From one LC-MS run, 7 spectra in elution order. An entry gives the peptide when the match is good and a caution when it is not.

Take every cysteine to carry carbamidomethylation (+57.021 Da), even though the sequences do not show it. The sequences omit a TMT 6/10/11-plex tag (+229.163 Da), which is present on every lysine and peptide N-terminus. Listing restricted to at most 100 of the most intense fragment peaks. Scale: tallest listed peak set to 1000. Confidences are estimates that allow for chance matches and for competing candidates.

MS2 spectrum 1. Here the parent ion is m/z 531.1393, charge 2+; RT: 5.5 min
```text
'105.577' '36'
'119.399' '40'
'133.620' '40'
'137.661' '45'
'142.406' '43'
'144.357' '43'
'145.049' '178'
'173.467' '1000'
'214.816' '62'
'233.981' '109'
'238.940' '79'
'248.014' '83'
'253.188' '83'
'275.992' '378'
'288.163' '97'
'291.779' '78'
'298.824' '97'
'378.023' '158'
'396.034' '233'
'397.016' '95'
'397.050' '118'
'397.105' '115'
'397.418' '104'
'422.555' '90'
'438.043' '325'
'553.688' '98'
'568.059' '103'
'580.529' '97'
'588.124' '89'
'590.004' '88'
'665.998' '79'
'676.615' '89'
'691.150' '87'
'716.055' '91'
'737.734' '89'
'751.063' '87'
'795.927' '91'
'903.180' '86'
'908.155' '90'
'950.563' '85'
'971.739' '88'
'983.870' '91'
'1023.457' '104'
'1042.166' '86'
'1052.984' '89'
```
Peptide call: no peptide assigned

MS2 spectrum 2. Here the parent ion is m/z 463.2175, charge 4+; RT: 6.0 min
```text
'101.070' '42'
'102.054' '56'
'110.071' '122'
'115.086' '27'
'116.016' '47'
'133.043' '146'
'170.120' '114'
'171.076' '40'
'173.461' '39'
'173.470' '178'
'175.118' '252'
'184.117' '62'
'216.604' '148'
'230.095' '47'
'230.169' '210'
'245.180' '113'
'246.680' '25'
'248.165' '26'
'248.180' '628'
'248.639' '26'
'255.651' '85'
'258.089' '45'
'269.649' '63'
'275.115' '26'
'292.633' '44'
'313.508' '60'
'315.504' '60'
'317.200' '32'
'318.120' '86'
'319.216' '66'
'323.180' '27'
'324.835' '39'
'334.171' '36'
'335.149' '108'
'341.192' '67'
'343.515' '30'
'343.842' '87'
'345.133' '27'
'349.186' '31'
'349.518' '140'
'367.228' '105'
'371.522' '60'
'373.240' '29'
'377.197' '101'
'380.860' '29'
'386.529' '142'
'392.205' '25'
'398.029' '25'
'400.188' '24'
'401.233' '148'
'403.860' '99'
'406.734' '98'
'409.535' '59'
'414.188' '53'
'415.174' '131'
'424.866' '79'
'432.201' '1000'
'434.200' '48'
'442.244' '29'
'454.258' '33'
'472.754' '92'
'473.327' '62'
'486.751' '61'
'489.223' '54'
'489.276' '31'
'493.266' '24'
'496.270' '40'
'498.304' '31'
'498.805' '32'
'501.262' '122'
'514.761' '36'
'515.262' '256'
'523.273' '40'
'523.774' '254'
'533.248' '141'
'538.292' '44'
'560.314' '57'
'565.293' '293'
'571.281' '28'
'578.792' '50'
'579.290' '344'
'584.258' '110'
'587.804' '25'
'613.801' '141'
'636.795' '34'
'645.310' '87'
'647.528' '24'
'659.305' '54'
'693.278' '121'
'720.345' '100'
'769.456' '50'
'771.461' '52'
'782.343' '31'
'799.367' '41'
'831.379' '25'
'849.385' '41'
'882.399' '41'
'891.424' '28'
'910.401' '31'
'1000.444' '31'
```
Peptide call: no confident match

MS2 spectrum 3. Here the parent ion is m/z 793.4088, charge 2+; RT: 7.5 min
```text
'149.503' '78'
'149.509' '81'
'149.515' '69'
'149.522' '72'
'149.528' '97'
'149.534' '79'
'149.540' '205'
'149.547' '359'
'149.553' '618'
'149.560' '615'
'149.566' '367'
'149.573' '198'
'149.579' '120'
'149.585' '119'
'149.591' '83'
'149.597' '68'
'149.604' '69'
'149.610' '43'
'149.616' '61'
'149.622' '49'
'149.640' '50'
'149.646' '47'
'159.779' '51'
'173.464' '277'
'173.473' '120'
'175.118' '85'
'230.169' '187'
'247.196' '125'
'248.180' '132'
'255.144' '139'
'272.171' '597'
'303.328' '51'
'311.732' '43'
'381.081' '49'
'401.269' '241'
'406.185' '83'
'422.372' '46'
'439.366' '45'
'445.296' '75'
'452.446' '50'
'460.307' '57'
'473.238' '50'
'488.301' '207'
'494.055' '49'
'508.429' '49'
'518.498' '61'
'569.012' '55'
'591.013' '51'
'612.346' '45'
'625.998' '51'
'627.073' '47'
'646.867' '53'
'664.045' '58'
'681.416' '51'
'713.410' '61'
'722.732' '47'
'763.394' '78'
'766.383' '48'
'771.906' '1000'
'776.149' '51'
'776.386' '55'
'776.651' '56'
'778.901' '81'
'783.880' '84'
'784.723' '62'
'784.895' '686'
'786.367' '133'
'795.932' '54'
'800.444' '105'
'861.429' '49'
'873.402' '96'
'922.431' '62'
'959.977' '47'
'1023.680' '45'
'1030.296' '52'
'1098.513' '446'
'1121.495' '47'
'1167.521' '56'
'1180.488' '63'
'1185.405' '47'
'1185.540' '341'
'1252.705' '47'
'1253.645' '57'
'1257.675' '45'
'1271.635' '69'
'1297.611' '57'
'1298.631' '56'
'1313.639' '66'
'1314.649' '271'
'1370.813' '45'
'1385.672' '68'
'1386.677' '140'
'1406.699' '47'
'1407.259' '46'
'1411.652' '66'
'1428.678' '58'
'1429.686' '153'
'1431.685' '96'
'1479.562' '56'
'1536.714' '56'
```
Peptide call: not identified

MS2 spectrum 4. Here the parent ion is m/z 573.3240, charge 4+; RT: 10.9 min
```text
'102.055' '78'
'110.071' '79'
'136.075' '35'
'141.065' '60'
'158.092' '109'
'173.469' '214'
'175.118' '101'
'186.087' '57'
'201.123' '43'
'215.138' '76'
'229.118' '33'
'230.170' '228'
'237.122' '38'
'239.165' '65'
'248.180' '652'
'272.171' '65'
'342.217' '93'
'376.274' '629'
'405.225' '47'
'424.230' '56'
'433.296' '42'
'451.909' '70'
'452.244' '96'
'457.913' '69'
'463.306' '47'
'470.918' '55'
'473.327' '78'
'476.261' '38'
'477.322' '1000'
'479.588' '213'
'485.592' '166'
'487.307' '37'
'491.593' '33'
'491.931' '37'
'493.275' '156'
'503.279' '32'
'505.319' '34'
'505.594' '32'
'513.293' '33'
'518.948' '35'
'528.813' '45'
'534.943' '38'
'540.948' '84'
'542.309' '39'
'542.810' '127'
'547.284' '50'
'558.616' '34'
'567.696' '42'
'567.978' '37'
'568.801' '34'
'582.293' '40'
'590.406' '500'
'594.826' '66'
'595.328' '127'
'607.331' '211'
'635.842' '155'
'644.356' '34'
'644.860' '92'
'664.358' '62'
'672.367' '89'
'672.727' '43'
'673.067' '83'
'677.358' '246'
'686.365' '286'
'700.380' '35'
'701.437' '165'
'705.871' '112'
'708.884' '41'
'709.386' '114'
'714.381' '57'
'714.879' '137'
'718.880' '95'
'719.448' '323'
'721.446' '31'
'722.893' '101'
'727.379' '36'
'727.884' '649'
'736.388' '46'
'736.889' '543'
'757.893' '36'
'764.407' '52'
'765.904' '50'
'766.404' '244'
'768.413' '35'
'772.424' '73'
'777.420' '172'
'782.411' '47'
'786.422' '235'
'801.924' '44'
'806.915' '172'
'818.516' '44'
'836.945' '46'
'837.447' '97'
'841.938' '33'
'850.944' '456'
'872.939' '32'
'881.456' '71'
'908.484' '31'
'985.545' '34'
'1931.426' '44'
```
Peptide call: not identified

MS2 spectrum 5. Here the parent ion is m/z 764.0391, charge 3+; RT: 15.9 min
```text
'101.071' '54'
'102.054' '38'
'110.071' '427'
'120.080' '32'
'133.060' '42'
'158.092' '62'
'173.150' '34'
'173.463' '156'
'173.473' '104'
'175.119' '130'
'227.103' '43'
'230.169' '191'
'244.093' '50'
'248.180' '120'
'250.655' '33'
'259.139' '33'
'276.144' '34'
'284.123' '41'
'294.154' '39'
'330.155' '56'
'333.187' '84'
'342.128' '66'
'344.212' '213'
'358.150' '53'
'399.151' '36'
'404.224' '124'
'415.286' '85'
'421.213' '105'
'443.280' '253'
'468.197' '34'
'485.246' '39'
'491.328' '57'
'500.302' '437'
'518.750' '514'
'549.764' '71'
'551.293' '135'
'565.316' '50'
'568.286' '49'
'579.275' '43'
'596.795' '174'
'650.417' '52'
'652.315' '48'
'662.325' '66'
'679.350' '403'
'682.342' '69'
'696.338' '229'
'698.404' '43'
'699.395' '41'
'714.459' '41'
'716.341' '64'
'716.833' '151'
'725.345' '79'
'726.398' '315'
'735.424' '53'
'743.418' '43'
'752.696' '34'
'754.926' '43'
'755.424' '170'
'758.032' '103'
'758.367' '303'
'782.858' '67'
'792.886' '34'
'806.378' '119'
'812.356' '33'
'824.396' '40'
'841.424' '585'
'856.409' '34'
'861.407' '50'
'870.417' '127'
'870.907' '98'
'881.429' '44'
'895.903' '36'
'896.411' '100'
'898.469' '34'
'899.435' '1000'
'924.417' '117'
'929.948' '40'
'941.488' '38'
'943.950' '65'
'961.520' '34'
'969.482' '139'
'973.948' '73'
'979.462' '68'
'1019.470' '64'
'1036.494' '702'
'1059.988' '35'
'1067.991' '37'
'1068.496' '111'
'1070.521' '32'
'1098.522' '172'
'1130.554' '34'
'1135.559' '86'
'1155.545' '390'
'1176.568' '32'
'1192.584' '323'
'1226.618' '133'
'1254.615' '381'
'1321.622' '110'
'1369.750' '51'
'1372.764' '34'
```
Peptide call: unknown

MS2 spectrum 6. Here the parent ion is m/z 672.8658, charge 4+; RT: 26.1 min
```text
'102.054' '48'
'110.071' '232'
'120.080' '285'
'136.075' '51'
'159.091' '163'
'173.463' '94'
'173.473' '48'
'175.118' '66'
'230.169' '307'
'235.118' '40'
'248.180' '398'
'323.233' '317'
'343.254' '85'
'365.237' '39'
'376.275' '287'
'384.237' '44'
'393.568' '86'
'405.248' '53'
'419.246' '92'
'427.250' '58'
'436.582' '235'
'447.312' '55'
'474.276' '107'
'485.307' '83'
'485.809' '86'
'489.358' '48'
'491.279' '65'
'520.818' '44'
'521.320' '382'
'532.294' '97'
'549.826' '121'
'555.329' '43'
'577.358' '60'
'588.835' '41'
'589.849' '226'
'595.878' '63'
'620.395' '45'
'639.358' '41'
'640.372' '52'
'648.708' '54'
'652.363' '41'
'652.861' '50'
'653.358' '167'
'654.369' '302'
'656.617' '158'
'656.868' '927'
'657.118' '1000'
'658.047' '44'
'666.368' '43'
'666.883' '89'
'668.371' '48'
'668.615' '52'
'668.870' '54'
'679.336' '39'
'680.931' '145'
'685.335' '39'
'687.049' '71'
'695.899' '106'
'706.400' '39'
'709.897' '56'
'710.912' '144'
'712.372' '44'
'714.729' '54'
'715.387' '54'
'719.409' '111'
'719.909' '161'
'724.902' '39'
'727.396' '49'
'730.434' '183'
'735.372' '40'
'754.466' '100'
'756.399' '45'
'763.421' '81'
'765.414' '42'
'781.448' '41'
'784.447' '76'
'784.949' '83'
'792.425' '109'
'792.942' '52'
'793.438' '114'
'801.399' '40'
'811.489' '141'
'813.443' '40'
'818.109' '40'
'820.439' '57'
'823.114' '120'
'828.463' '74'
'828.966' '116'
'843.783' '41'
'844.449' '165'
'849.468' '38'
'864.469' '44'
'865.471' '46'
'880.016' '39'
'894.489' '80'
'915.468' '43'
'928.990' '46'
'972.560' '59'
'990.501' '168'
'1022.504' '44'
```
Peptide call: no reliable match

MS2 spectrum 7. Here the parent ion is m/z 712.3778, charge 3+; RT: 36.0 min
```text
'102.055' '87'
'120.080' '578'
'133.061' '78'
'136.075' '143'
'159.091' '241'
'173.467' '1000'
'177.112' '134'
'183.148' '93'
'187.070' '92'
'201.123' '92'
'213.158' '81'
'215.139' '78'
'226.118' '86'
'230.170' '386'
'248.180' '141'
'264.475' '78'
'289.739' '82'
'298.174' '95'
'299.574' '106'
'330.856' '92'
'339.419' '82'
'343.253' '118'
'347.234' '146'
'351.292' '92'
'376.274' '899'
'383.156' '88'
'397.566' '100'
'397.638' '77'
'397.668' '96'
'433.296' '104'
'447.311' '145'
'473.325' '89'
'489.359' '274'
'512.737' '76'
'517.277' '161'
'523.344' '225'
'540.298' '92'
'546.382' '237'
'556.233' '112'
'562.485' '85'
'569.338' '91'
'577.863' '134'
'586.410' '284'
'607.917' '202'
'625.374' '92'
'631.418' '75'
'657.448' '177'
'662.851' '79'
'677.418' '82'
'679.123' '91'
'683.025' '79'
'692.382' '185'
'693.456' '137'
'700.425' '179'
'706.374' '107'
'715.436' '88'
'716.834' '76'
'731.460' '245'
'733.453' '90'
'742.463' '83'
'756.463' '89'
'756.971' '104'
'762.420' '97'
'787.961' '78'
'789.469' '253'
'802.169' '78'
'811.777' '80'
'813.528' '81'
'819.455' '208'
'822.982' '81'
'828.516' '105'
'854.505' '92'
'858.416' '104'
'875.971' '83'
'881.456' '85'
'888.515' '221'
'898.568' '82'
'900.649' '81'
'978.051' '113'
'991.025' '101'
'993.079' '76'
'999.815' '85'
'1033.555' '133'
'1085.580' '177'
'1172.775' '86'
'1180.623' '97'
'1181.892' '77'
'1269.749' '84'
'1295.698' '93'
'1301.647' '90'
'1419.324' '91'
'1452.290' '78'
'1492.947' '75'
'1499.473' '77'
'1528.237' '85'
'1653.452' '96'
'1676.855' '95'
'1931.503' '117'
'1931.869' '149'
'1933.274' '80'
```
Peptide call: unassigned

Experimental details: The specimen is from Thermochaetoides thermophila. Conditions of this sample: strain: CGMCC 3.17990; material: mycelium; medium: CCM medium; time: 3 days growth; temperature: 30, 50 and 55 °C mixed in one TMT set; fraction: 7. The enzyme used for digestion was trypsin. Acquisition: HCD on Q Exactive Plus.